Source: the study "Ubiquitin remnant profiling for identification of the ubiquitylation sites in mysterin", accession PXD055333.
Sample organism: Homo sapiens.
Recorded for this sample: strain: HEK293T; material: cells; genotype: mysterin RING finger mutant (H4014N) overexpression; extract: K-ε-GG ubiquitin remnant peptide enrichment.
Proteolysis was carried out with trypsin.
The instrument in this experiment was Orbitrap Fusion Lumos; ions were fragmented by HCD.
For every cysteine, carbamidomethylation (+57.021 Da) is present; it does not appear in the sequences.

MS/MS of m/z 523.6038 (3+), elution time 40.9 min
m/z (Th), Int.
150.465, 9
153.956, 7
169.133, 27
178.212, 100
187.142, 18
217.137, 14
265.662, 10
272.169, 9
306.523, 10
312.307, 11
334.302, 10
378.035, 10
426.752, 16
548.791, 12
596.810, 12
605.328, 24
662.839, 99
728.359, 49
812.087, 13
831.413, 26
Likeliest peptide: LMDIEDAK[GG]AHRR
Certainty: 90%
Chemical formula: C64H109N23O21S | Theoretical neutral mass: 1567.7889 Da | Mass error: +0.4 ppm | Protein's organism: Homo sapiens | Observed mass: 1567.790 Da | Order not fixed by the main ion series: E5-D6, A7-R12
Explained peaks:
  426.752 y6(2+)
  548.791 y8(2+)
  605.328 y9(2+)
  662.839 y10(2+)
  728.359 y11(2+)
  596.810 y9-17(2+)
  217.137 a2